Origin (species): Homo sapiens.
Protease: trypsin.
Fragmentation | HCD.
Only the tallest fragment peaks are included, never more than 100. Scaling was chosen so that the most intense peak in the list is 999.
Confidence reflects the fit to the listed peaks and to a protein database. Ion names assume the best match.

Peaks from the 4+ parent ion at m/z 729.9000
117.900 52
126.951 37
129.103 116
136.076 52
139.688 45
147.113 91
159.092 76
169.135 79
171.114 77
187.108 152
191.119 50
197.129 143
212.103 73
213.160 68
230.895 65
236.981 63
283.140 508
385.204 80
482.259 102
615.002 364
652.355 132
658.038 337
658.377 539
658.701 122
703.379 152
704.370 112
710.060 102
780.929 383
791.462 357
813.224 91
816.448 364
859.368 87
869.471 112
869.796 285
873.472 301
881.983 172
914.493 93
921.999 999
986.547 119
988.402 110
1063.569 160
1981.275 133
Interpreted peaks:
m/z 652.355: y11 2+
m/z 780.929: y14 2+
m/z 816.448: y15 2+
m/z 873.472: y16 2+
m/z 921.999: y17 2+
m/z 615.002: y17 3+
m/z 869.471: y25 3+
m/z 197.129: b2
m/z 791.462: b8
m/z 169.135: a2
m/z 171.114: int. AV
m/z 187.108: int. VS
m/z 212.103: int. PN
m/z 213.160: int. VI
m/z 283.140: int. PGQ
m/z 482.259: int. PPVST
Hits: {"PVIPPVSTPGQPNAVGTFTEIPASNIRR at M+1": "65%", "PVIPPVSTPGQ[Deamidated]PNAVGTFTEIPASNIRR": "25%"}
Source protein: Pyruvate dehydrogenase protein X component, mitochondrial (PDHX, O00330) | Position in protein: 258-285 | Protein's organism: Homo sapiens | Measured neutral mass: 2915.571 Da (M+1 peak)